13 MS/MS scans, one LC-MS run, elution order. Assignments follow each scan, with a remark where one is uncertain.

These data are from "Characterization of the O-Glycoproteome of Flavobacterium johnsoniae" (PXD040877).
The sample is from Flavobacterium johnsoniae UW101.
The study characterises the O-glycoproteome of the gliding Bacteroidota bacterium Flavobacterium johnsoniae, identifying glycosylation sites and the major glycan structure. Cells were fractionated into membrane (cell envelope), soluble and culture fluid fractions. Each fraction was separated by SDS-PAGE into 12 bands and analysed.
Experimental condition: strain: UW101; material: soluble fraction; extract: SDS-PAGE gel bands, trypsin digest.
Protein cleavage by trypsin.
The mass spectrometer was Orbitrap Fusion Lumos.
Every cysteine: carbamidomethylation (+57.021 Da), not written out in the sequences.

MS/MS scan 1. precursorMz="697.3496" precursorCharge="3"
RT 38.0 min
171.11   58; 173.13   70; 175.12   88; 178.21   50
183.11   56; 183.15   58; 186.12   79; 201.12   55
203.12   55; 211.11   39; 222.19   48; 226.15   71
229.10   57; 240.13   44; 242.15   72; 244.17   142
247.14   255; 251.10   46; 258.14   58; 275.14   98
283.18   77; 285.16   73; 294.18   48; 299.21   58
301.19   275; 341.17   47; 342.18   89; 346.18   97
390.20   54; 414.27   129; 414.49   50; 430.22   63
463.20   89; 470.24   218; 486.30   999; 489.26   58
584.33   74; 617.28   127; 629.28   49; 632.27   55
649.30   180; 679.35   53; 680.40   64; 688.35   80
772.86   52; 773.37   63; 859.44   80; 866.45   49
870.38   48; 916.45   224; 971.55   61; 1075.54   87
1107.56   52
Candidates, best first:
1) (+26)-TFAIPHGGGGPGVGPICVNEK (40%)
Assigned peaks:
- a2, 247.14
- y2-H2O, 258.14
- b2, 275.14
- b3, 346.18
- y3, 390.20
- y7 2+, 430.22
- internal PHGGGG, 463.20
- internal PICV, 470.24
- y4, 489.26
- y5-NH3, 632.27
- y5, 649.30
- y7, 859.44
- y8, 916.45
- b12, 1075.54

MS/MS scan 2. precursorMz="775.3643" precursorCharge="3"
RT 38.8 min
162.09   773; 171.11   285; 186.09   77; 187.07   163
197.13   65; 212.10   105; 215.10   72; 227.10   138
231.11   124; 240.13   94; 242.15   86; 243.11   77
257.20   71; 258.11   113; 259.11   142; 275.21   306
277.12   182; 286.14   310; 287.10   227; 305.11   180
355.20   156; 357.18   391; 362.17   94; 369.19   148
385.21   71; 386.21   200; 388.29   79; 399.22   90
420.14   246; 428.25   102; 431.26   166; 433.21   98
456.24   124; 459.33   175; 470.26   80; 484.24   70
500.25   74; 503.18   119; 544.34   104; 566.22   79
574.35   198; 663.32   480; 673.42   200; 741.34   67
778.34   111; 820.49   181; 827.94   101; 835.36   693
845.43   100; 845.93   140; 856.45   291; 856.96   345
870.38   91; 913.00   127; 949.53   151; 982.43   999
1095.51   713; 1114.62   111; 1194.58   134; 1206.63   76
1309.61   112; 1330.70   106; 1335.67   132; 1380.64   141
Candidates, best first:
1) (ac)-FDDTNPEKEEQEFVDAIKK (85%)
Assigned peaks:
- a1, 162.09
- y2-H2O, 257.20
- y2, 275.21
- a2, 277.12
- internal VDA, 286.14
- b2-H2O, 287.10
- b2, 305.11
- internal PEK, 355.20
- internal FVD, 362.17
- y3, 388.29
- internal VDAI, 399.22
- b3, 420.14
- internal DAIK, 428.25
- internal FVDA, 433.21
- y4, 459.33
- internal PEKE, 484.24
- b4-H2O, 503.18
- y5, 574.35
- y6, 673.42
- internal PEKEEQ, 741.34
- y7, 820.49
- y14 2+, 845.43
- y14 2+ 13C, 845.93
- y8, 949.53
- y10, 1206.63
- y11, 1335.67

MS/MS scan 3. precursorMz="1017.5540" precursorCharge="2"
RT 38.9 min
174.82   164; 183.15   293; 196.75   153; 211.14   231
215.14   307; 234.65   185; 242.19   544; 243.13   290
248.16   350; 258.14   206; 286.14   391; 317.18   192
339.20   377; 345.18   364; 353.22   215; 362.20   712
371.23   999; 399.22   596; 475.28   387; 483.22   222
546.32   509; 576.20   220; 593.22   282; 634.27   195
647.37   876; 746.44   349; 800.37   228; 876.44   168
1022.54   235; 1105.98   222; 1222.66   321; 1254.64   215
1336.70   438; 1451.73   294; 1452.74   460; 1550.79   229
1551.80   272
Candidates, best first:
1) IKELVDNSLM(diox)LVTALNTK (90%)
Assigned peaks:
- internal EL-CO, 215.14
- b2, 242.19
- internal EL, 243.13
- y2, 248.16
- internal KE, 258.14
- y3-NH3, 345.18
- b3-H2O, 353.22
- y3, 362.20
- b3, 371.23
- y4, 475.28
- y5, 546.32
- y6, 647.37
- y7, 746.44
- y9, 1022.54
- y11, 1222.66
- y12, 1336.70
- y13, 1451.73
- y13 13C, 1452.74
- y14, 1550.79
- y14 13C, 1551.80

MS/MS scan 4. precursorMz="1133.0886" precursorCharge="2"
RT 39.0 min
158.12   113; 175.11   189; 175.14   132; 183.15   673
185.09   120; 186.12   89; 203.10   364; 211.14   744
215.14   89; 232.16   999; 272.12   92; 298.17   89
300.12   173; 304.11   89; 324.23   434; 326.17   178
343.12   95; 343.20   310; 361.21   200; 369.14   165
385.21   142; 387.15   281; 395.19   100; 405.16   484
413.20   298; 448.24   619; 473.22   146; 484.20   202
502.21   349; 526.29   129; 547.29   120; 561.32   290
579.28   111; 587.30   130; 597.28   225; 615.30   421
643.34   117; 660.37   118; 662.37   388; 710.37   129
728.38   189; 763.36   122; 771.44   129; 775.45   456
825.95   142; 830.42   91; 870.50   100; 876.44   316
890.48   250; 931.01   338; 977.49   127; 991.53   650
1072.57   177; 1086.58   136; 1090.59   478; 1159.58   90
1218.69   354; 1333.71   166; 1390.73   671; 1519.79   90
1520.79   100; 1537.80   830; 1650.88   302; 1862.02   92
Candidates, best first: none found

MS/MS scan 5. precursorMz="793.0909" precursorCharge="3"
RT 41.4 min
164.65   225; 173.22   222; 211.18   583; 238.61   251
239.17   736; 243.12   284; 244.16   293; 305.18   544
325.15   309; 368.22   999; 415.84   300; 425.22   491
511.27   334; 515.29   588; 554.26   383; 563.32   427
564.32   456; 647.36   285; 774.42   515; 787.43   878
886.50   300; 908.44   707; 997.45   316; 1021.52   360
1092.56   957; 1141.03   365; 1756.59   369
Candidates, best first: unknown

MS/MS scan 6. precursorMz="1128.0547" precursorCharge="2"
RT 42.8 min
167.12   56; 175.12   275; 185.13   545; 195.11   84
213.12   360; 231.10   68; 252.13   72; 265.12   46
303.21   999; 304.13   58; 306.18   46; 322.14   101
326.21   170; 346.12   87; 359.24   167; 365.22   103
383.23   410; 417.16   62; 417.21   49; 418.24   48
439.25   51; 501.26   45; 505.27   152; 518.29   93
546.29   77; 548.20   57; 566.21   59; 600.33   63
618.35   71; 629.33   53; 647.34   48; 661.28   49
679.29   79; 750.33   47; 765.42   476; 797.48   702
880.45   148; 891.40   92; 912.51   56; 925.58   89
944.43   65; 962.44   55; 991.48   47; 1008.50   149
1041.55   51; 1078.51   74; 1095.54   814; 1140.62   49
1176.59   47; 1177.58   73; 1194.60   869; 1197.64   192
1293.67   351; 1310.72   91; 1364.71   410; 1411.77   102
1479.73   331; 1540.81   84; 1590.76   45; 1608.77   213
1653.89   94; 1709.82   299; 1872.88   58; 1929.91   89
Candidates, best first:
1) (ac)-GILGYTEDAVVSQDFISDKR (85%)
Assigned peaks:
- y1, 175.12
- a2, 185.13
- b2-H2O, 195.11
- b2, 213.12
- internal TE, 231.10
- internal YT, 265.12
- y2, 303.21
- internal GYT-H2O, 304.13
- internal GYT, 322.14
- b3, 326.21
- internal TED, 346.12
- b4-H2O, 365.22
- b4, 383.23
- internal TEDA, 417.16
- y3, 418.24
- y4, 505.27
- a5, 518.29
- b5, 546.29
- y5, 618.35
- b6-H2O, 629.33
- b6, 647.34
- y6, 765.42
- y7, 880.45
- b8, 891.40
- b9-H2O, 944.43
- b9, 962.44
- y8-NH3, 991.48
- y8, 1008.50
- y9-NH3, 1078.51
- y9, 1095.54
- y10-H2O, 1176.59
- y10-NH3, 1177.58
- y10, 1194.60
- y11, 1293.67
- y12, 1364.71
- y13, 1479.73
- y14-H2O, 1590.76
- y14, 1608.77
- y15, 1709.82
- y16, 1872.88
- y17, 1929.91

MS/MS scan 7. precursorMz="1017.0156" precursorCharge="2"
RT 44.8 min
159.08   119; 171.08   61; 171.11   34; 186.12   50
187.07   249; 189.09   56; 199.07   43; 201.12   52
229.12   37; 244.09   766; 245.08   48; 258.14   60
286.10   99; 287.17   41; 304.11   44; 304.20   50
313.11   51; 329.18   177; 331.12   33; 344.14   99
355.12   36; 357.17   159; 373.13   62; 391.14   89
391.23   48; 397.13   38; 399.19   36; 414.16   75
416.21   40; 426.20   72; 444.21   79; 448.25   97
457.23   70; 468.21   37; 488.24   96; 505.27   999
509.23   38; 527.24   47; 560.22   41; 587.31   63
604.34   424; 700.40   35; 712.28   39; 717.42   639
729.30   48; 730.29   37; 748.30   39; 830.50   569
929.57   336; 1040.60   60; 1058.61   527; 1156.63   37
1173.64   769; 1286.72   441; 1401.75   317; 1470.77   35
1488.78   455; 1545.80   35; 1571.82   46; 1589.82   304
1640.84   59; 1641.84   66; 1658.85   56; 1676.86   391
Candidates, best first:
1) DAGLSTSDIDEVILVGGSTR(me2) (90%)
Assigned peaks:
- a2, 159.08
- internal ST-H2O, 171.08
- internal GL, 171.11
- y1-NH3, 186.12
- b2, 187.07
- internal ST, 189.09
- internal LS, 201.12
- internal DI, 229.12
- b3, 244.09
- internal DE, 245.08
- internal GLS, 258.14
- internal TSD-H2O, 286.10
- y2-NH3, 287.17
- internal TSD, 304.11
- y2, 304.20
- a4, 329.18
- internal DID, 344.14
- b4, 357.17
- internal STSD, 391.14
- y3, 391.23
- a5, 416.21
- b5-H2O, 426.20
- b5, 444.21
- y4, 448.25
- internal IDEV, 457.23
- y5-NH3, 488.24
- y5, 505.27
- b6-H2O, 527.24
- y6-NH3, 587.31
- y6, 604.34
- y7-NH3, 700.40
- y7, 717.42
- b8-H2O, 729.30
- y8, 830.50
- y9, 929.57
- y10-H2O, 1040.60
- y10, 1058.61
- y11, 1173.64
- y12, 1286.72
- y13, 1401.75
- y14-H2O, 1470.77
- y14, 1488.78
- y15-H2O, 1571.82
- y15, 1589.82
- y16-H2O, 1658.85
- y16, 1676.86

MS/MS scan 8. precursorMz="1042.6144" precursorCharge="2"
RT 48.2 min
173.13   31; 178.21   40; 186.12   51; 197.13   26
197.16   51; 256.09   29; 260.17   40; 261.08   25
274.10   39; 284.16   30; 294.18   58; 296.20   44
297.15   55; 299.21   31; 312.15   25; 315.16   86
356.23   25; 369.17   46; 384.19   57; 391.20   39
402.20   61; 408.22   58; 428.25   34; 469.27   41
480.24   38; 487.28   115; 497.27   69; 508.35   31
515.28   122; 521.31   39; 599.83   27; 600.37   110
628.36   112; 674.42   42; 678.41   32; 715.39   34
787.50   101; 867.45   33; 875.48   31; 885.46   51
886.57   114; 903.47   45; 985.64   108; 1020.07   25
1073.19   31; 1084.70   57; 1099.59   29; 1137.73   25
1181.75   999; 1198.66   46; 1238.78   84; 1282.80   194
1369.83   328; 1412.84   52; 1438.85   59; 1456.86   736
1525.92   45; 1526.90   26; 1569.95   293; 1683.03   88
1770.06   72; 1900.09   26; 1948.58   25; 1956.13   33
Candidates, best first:
1) KGESLLSSTPVVVLSTILGR(me2) (90%)
Assigned peaks:
- b2, 186.12
- internal PV, 197.13
- internal GES-H2O, 256.09
- y2, 260.17
- internal GES, 274.10
- internal PVV, 296.20
- b3-H2O, 297.15
- b3, 315.16
- y3-NH3, 356.23
- b4-H2O, 384.19
- b4, 402.20
- a5, 487.28
- b5-H2O, 497.27
- internal PVVVL, 508.35
- b5, 515.28
- b12 2+, 599.83
- a6, 600.37
- b6, 628.36
- y6, 674.42
- b7, 715.39
- y7, 787.50
- a9, 875.48
- b9-H2O, 885.46
- y8, 886.57
- b9, 903.47
- y9, 985.64
- y10, 1084.70
- b11, 1099.59
- y11, 1181.75
- b12, 1198.66
- y12, 1282.80
- y13, 1369.83
- y14-H2O, 1438.85
- y14, 1456.86
- y15, 1569.95
- y16, 1683.03
- y17, 1770.06
- y19, 1956.13

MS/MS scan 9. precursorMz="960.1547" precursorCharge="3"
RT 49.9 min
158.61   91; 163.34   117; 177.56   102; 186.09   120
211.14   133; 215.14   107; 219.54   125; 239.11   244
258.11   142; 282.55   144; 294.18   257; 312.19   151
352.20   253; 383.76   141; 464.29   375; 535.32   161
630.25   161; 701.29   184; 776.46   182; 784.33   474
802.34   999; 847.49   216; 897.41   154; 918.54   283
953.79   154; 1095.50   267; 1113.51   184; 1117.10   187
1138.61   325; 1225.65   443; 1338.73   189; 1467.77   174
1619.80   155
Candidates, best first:
1) THLM(diox)DATPLTLGQEISGYAAQLAFGLK (85%)
Assigned peaks:
- internal GQ, 186.09
- internal PL, 211.14
- internal LT, 215.14
- b2, 239.11
- internal QE, 258.11
- internal TPL-H2O, 294.18
- internal TPL, 312.19
- b3, 352.20
- y4, 464.29
- y5, 535.32
- b5, 630.25
- b6, 701.29
- y7, 776.46
- b7-H2O, 784.33
- b7, 802.34
- y8, 847.49
- y9, 918.54
- b10-H2O, 1095.50
- b10, 1113.51
- y11, 1138.61
- y12, 1225.65
- y13, 1338.73
- y14, 1467.77

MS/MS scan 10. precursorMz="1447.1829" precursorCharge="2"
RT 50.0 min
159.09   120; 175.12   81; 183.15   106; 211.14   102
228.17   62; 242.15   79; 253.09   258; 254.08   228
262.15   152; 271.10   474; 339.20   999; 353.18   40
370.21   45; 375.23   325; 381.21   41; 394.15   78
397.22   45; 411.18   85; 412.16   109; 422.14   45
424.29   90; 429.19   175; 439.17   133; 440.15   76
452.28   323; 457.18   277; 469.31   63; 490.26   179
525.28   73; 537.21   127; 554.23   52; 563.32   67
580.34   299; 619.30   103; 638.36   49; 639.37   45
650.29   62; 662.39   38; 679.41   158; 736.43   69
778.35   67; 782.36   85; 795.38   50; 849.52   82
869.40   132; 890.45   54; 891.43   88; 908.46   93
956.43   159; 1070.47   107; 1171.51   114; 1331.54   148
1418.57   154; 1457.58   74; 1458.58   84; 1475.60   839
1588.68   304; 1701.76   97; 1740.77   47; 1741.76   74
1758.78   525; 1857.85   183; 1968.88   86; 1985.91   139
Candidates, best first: no reliable match

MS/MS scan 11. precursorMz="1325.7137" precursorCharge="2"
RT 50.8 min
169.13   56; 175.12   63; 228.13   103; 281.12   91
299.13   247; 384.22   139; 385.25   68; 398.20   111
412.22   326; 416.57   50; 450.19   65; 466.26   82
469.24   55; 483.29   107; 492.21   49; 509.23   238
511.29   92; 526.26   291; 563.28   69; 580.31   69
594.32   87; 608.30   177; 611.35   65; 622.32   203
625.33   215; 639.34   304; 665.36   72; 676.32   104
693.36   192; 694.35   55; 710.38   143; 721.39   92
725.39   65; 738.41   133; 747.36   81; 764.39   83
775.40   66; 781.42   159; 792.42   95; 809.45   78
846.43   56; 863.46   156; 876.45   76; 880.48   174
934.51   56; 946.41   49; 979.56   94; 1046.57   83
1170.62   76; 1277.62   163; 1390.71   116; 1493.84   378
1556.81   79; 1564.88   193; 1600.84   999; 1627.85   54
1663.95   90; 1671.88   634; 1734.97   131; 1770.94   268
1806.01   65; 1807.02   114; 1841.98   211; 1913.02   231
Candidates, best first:
1) VPSNLNLAAVAPLLCAGITTW(ox)SPLR (70%)
Assigned peaks:
- a2, 169.13
- y1, 175.12
- internal NL, 228.13
- internal PSN-H2O, 281.12
- internal PSN, 299.13
- y3, 385.25
- b4, 398.20
- internal PSNL, 412.22
- a5, 483.29
- internal TTW(ox)S, 492.21
- b5, 511.29
- internal PSNLN, 526.26
- b6-NH3, 608.30
- b6, 625.33
- internal PSNLNL, 639.34
- b7-NH3, 721.39
- b7, 738.41
- y6, 775.40
- b8-NH3, 792.42
- b8, 809.45
- b9-NH3, 863.46
- y7, 876.45
- b9, 880.48
- b10, 979.56
- y9, 1046.57
- y11, 1277.62
- y12, 1390.71
- y14, 1600.84
- y15, 1671.88
- y16, 1770.94
- y17, 1841.98
- y18, 1913.02

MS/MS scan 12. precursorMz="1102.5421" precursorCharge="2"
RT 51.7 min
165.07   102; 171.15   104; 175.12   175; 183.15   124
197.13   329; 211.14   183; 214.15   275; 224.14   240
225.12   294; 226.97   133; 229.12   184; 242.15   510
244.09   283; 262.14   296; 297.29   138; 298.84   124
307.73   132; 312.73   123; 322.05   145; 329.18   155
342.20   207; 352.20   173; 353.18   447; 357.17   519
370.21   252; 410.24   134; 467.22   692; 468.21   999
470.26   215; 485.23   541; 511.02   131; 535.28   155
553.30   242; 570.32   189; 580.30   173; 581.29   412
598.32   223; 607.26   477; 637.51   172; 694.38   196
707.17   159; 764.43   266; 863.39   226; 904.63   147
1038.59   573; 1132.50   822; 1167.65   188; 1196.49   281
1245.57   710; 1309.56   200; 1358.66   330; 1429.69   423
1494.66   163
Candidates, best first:
1) QLQDIIAILGM(ox)EE(me)LSEEDK (80%)
2) QLQDIIAILGM(ox)E(me)ELSEEDK (10%)
Assigned peaks for the leading candidate:
- a2, 214.15
- b2-H2O, 224.14
- b2-NH3, 225.12
- internal DI, 229.12
- b2, 242.15
- internal QD, 244.09
- y2, 262.14
- internal DII, 342.20
- b3-H2O, 352.20
- b3-NH3, 353.18
- internal LQD, 357.17
- b3, 370.21
- b4-H2O, 467.22
- b4-NH3, 468.21
- internal LQDI, 470.26
- b4, 485.23
- a5, 570.32
- b5-H2O, 580.30
- b5-NH3, 581.29
- b5, 598.32
- y5, 607.26
- b6-NH3, 694.38
- b7-H2O, 764.43
- y7, 863.39
- y10-CH4SO, 1132.50
- y10, 1196.49
- y11-CH4SO, 1245.57
- y12-CH4SO, 1358.66

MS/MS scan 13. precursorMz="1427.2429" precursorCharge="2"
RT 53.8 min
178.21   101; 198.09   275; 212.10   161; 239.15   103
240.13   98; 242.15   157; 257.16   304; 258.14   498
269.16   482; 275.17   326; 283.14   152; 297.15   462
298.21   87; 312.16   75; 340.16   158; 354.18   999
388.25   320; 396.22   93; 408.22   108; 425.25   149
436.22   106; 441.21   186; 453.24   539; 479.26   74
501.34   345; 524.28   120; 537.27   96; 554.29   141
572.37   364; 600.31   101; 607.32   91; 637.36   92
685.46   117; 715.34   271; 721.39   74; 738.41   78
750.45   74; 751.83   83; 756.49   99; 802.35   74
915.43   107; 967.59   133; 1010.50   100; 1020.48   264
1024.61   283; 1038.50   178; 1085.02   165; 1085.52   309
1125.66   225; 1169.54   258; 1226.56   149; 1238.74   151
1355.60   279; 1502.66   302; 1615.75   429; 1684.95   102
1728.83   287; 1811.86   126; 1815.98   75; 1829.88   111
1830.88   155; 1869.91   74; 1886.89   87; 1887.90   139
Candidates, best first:
1) (+26)-NGVGVFDVSHMGEFLLTGPNALALIQK (80%)
Assigned peaks:
- b2, 198.09
- internal PN, 212.10
- internal IQ, 242.15
- y2-H2O, 257.16
- y2-NH3, 258.14
- a3, 269.16
- y2, 275.17
- internal PNA, 283.14
- b3, 297.15
- internal LAL, 298.21
- internal GPNA, 340.16
- b4, 354.18
- y3, 388.25
- internal PNAL, 396.22
- a5, 425.25
- b5-NH3, 436.22
- b5, 453.24
- y4, 501.34
- y5, 572.37
- b6, 600.31
- y6, 685.46
- b7, 715.34
- b14 2+, 751.83
- y7, 756.49
- y9, 967.59
- a10, 1010.50
- b10-H2O, 1020.48
- y10, 1024.61
- b10, 1038.50
- b21 2+, 1085.02
- b21 2+ 13C, 1085.52
- y11, 1125.66
- b11, 1169.54
- b12, 1226.56
- y12, 1238.74
- b13, 1355.60
- b14, 1502.66
- b15, 1615.75
- y16, 1684.95
- b16, 1728.83
- b17-H2O, 1811.86
- y17, 1815.98
- b17, 1829.88
- b17 13C, 1830.88
- b18, 1886.89
- b18 13C, 1887.90